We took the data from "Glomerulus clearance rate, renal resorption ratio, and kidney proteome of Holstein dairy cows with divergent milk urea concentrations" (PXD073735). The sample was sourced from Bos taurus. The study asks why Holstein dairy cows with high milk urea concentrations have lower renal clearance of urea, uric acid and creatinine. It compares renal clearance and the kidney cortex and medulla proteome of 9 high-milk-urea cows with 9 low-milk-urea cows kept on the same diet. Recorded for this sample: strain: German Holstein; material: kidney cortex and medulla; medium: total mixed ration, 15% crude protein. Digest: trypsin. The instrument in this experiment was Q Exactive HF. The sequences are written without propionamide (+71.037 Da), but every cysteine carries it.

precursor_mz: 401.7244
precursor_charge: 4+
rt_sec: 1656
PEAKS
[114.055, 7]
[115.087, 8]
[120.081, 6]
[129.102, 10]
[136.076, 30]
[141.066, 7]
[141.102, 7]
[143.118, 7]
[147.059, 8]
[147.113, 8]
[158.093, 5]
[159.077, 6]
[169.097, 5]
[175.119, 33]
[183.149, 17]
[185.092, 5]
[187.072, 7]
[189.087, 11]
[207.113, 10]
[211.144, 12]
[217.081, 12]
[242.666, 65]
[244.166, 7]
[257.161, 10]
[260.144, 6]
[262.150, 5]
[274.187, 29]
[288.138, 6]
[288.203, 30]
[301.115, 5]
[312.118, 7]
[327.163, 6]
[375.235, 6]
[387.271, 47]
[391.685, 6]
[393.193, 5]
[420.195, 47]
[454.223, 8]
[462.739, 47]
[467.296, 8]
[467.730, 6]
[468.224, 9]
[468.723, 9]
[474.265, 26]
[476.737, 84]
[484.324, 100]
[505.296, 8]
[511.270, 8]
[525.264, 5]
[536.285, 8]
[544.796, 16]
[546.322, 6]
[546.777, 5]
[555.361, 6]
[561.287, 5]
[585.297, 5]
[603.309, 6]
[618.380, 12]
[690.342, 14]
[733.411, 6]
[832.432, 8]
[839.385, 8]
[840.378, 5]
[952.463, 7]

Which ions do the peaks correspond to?
141.10 [internal-PA-28], 147.06 [a1], 158.09 [y1-17], 159.08 [internal-EG-28], 169.10 [internal-PA], 175.12 [y1], 183.15 [internal-LP-28], 187.07 [internal-EG], 211.14 [internal-LP], 242.67 [y4^2+], 257.16 [y2-17], 274.19 [y2], 301.12 [internal-NEG], 327.16 [b5^2+], 387.27 [y3], 391.69 [b6^2+], 420.20 [b7^2+], 467.30 [y4-17], 467.73 [b8-18^2+], 468.22 [b8-17^2+], 468.72 [b8-17^2+ isotope], 476.74 [b8^2+], 484.32 [y4], 525.26 [b9^2+], 555.36 [y5], 839.39 [b7], 952.46 [b8]

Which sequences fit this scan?
CKVHNEGLPAPIVR (99%)

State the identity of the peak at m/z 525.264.
m/z 525.264 is identified as b9^2+, representing the first 9 residues (CKVHNEGLP), charge 2+.

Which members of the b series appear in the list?
b5, b6, b7, b8 and b9.

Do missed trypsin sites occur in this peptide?
No cut occurred after K2, so the count is 1.

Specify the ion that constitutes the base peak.
The ion observed at m/z 484.324 is y4. It represents the last 4 residues (PIVR), charge 1+.